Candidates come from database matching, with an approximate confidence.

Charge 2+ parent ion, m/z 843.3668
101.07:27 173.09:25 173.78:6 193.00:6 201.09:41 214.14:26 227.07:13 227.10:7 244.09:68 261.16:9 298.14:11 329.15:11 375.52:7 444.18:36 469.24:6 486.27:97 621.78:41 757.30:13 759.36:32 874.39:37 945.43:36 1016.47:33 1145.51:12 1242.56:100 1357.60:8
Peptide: AEQDPEAADSGEPQNK (99%)
Molecular formula: C67H104N20O31
Theoretical neutral mass: 1684.7176 Da
Precursor error: +0.8 ppm
Matched intensity: 89%
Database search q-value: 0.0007
Protein match: Telomeric repeat-binding factor 2-interacting protein 1 (Terf2ip, Q91VL8)
Location: 210-225
Organism: Mus musculus
Neutral mass: 1684.719 Da
Matched peaks:
mz,ion
1242.56,y12
486.27,y4
244.09,internal QD
621.78,y12²⁺
201.09,b2
874.39,y8
945.43,y9
444.18,b4
1016.47,y10
759.36,y7
101.07,imm(Q)
173.09,a2
1145.51,y11
329.15,b3
298.14,internal PEA
261.16,y2
227.10,internal PE
469.24,y4-NH3

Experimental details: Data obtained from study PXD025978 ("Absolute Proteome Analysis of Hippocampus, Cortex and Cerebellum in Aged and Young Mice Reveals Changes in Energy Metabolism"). The sample was sourced from Mus musculus. Cleavage enzyme: trypsin. Acquisition: HCD on Q Exactive HF.